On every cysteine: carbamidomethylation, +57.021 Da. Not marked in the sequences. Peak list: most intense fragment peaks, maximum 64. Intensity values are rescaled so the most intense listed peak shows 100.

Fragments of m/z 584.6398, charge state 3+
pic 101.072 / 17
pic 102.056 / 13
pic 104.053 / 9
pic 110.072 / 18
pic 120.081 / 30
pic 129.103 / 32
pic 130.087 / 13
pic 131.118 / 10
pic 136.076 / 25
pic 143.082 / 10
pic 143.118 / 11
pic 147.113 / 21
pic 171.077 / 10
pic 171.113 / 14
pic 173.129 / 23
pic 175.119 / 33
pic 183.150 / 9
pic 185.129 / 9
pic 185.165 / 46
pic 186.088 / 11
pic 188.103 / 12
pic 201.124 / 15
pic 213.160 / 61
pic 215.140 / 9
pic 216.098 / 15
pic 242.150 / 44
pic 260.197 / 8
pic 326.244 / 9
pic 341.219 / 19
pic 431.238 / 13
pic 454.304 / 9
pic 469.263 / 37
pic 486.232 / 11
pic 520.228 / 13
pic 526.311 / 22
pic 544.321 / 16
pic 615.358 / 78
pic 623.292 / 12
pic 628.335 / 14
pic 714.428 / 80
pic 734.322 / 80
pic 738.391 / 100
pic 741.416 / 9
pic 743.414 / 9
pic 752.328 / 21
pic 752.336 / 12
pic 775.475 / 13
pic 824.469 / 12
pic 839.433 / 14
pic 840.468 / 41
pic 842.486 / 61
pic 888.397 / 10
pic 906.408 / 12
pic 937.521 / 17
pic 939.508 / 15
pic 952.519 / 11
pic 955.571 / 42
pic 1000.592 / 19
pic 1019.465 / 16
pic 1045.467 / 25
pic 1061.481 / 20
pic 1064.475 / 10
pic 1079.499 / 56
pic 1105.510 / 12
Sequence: EHDRVDPGASMLALIK (confidence 90%)
Mods: none | Molecular formula: C75H126N22O24S | Monoisotopic mass: 1750.9036 Da | Error: -3.4 ppm | Bond coverage: 7 of 15 | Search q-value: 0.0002 | Protein match: Dynamin, putative (Tb03.48K5.290, Q582R3) | Location: 316-331 | Neutral mass: 1750.898 Da
Labelled peaks: b6-H2O (734.322), y1-H2O (129.103), y1 (147.113), y10 (1000.592), imm. H (110.072), y7 (775.475), a1 (102.056), y1-NH3 (130.087), b4-H2O (520.228), b6 (752.336), b8 (906.408), b10 (1064.475), b8-H2O (888.397), imm. M (104.053), y14++ (743.414), y2 (260.197)

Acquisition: Material from Trypanosoma brucei was analysed. Enzyme used for proteolysis: trypsin. These spectra were measured on Q Exactive. Charge deconvolution was applied to those fragments whose charge was readable.